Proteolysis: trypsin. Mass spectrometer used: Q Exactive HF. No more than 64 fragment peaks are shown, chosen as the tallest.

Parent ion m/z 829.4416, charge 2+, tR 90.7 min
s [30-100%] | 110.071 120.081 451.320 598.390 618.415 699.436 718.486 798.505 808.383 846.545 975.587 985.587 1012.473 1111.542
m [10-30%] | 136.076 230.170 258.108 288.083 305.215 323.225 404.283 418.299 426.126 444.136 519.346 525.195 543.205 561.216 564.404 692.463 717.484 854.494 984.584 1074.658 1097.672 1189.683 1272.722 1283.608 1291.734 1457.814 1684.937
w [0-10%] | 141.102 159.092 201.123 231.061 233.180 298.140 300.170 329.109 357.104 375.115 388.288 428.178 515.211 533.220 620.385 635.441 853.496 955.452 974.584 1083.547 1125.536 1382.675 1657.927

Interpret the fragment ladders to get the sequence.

Precursor record: m/z 829.4416 | charge 2+ | neutral mass 1656.869 Da.

y-ion series, C-terminus onward, starting at 19.018 (water plus a proton):
y1 451.320: +432.302 = K(+304.21)
y2 598.390: +147.070 = F
y3 699.436: +101.046 = T
y4 798.505: +99.069 = V
y5 984.584: +186.079 = W
y6 1097.672: +113.088 = L/I
Between the last y ion and the whole peptide (MH+): 560.20 = a stretch that the mass alone does not identify

b ladder, starting at 1.007 for a proton, read from the N-terminus:
b2 231.061: +230.054 = possibly D + D
b3 288.083: +57.022 = G
b4 375.115: +87.032 = S
b6 561.216: +186.101 = a gap that fits S + V (order open)

The steps fix {230.054}GS{186.101}LWVTFK[TMTpro], where a mass stands for residues that they leave open. L stands for leucine or isoleucine, which have the same mass.

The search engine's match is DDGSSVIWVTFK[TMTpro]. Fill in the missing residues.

- DD: calculated 230.054, observed 230.054
- SV: calculated 186.100, observed 186.101
Calculated mass 1656.868 Da; observed 1656.869 Da.

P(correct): 99%
Fragment assignments: {"imm F": 120.081, "imm W": 159.092, "b_2": 231.061, "b_3": 288.083, "tag ion": 305.215, "b_4-H2O": 357.104, "b_4": 375.115, "b_5-H2O": 444.136, "y_1": 451.320, "a_6": 533.220, "b_6-H2O": 543.205, "b_6": 561.216, "y_2": 598.390, "y_3": 699.436, "y_4": 798.505, "y_5": 984.584, "y_6": 1097.672}